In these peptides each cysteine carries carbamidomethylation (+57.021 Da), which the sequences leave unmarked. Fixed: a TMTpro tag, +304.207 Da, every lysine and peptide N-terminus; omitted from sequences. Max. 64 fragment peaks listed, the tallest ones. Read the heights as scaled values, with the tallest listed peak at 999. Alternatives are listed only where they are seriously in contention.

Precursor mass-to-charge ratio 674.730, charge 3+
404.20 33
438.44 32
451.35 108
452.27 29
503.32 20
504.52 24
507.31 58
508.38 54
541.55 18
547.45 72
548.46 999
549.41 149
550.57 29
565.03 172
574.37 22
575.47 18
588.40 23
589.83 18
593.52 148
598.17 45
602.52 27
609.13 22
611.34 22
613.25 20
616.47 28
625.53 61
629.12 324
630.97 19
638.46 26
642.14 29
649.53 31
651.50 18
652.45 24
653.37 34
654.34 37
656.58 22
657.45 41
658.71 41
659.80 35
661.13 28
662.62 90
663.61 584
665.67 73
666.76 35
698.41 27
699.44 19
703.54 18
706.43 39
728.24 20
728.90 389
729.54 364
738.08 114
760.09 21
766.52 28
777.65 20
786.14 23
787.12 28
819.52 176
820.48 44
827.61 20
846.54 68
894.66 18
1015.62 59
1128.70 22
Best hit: LCQIPVLGASMPK
Est. probability: 0.99
Mods: only the fixed ones
Elemental formula: C78[13C]14H158N18[15N]4O23S2
Explained intensity: 64%
Backbone bonds with an ion: 7 of 12
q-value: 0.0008
Protein match: Latent-transforming growth factor beta-binding protein 1 (Ltbp1, Q00918)
Measured neutral mass: 2021.168 Da
Residues whose order the peaks leave open: L1-Q3, P5-V6, G8-A9, S10-M11
Peaks accounted for:
548.46	y2
663.61	b10-H2O++
728.90	b11-H2O++
629.12	b9++
819.52	b4
565.03	b7++
549.41	y2 isotope
593.52	b8++ or y9-H2O++
738.08	b11++
451.35	y1
1015.62	b6
706.43	b3
452.27	y1 isotope
766.52	y4
602.52	y9++
504.52	y7++
1128.70	b7

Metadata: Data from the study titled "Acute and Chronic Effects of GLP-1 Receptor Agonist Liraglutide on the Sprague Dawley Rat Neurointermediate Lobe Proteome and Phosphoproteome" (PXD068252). Organism of origin: Rattus norvegicus. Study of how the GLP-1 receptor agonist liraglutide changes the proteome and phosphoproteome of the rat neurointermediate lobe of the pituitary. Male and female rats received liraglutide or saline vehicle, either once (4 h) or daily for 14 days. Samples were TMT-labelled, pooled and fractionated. Protease used: trypsin. Setup: Orbitrap Fusion Lumos, CID. Fragment m/z values are accurate only to about 0.5.